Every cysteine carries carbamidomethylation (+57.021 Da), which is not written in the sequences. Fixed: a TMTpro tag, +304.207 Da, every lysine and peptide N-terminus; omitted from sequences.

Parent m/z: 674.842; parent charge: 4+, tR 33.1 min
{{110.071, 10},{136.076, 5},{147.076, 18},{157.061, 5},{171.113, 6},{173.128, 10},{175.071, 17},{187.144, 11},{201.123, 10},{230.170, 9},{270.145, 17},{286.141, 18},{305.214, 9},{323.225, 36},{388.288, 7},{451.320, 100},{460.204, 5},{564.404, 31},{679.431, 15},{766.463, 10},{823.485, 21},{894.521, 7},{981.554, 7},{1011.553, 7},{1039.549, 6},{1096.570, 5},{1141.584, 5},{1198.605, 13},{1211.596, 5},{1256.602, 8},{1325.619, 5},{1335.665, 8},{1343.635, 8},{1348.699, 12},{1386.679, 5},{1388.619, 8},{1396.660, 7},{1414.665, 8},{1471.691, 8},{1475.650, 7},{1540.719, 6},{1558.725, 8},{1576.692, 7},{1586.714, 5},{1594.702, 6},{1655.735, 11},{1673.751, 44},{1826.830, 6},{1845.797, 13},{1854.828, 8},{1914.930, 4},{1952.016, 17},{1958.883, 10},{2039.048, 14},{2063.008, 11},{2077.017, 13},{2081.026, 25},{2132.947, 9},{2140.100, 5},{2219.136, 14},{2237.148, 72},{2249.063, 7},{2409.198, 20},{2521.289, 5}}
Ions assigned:
m/z 451.32: y1
m/z 564.40: y2
m/z 679.43: y3
m/z 766.46: y4
m/z 823.49: y5
m/z 894.52: y6
m/z 981.55: y7
m/z 1141.58: y8
m/z 1198.61: y9
m/z 1335.67: y10
m/z 2132.95: b19
m/z 1914.93: y16-H2O
m/z 286.14: internal-LGD
m/z 110.07: imm H
m/z 305.21: cleaved tag
Putative peptide: SSLGDPTSPSQHGCSAGSDLK (confidence 99%)
Molecular formula: C99[13C]14H184N28[15N]4O41S | Calculated monoisotopic mass: 2695.3369 Da | Matched intensity: 31% | Backbone bonds with an ion: 10 of 20

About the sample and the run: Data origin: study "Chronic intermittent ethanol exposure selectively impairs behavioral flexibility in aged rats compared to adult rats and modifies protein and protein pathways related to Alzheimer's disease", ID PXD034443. This one is from Rattus norvegicus. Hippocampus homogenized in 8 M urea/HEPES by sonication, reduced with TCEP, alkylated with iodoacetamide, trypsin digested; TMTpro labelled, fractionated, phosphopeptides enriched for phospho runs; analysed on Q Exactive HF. The sample: material: hippocampus; time: young adult (8 weeks old at start); tmt mix: ethanol gavage and water gavage rats; fraction: 20. Digestion of the proteins employed trypsin. The instrument used was Q Exactive HF.